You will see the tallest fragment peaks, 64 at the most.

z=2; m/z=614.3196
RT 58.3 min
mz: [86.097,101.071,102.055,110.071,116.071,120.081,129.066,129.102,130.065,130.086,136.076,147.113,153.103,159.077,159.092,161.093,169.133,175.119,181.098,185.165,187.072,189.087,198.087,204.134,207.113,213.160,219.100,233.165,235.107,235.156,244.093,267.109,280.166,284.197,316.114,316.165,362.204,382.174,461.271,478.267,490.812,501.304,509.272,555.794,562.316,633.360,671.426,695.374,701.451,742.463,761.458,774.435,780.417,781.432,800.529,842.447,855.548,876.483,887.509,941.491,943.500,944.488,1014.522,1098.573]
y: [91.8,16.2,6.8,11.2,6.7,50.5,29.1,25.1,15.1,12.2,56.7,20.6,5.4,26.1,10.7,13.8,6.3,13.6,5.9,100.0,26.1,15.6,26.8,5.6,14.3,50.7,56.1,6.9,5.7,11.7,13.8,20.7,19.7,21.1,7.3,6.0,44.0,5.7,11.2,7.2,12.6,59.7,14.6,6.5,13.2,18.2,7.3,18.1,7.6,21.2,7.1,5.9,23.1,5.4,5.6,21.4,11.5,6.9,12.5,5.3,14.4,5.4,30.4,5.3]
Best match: TSYDFIPSIGK
Confidence: 99%
Also possible: -
Calculated mass: 1226.6183 Da
Precursor error: +5.2 ppm
Share of listed intensity explained: 30%
Backbone bonds with an ion: 6 of 10
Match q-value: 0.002
Neutral mass: 1226.625 Da
Residues the ladder does not order: T1-S2, F5-I6, P7-I9
Peak labels:
86.097 imm(L/I)
120.081 imm(F)
129.102 y1-H2O
130.086 y1-NH3
136.076 imm(Y)
147.113 y1
161.093 a2
189.087 b2
204.134 y2
501.304 y5
761.458 y7
876.483 y8
Probable co-eluting peptide: VIAYFATVGASK (2+), giving b2 213.160, b3 284.197, y4 362.204, y5 461.271, y6 562.316, y7 633.360, y10 1014.522

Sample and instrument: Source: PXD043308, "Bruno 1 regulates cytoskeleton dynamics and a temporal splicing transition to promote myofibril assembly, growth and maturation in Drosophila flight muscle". Sample from Drosophila melanogaster. Sample conditions: material: flight muscle. Peptides were generated by digestion with trypsin. Acquisition details: instrument Q Exactive HF, fragmentation HCD.